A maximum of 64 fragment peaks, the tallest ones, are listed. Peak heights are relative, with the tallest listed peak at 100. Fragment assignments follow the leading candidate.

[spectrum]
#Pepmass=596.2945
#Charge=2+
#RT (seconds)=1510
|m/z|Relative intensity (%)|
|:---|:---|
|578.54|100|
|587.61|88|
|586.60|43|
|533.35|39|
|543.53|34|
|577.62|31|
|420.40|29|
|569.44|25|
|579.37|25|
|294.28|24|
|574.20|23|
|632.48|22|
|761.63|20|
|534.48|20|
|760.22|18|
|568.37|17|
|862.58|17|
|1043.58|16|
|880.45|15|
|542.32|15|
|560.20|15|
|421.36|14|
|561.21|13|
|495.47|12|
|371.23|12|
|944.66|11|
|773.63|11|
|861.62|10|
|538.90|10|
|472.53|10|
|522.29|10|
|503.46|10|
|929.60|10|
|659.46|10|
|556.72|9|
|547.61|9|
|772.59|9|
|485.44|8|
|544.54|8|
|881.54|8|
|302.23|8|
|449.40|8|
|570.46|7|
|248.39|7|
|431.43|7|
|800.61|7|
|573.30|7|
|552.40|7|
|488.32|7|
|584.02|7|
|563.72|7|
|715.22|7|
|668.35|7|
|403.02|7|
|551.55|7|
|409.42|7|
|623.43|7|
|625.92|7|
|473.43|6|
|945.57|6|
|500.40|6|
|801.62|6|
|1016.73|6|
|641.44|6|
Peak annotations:
mz,ion
248.39,y2
420.40,y3
533.35,y4
632.48,y5
861.62,y7
431.43,y7^2+
503.46,y9^2+
560.20,b6
659.46,b7
772.59,b8
944.66,b9
542.32,b6-H2O
641.44,b7-H2O
587.61,precursor-H2O^2+
945.57,b9 isotope
Candidate: ADGSTQVID[Carbamidomethyl]TK
ID confidence: highly likely, 90%
Other candidates: none found
Mass error: -2.9 ppm; Share of listed intensity explained: 29%; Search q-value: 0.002; Protein: Dihydrolipoyl dehydrogenase, mitochondrial (Dld, O08749); Stretches of unproven order: A1-D2, G3-S4, T5-Q6, T10-K11

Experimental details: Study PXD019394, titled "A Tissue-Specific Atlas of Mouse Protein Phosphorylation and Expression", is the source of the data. Sample organism: Mus musculus. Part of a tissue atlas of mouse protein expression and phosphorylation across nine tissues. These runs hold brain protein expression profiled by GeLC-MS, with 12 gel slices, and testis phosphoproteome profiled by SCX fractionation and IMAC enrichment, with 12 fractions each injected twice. Experimental condition: run type: fraction series; material: brain; extract: whole proteome, in-gel tryptic digest; fraction: 7. Enzyme used for proteolysis: trypsin. Spectra were acquired by CID fragmentation; the instrument was LTQ Orbitrap. MS2 resolution: low (0.5 m/z tolerance).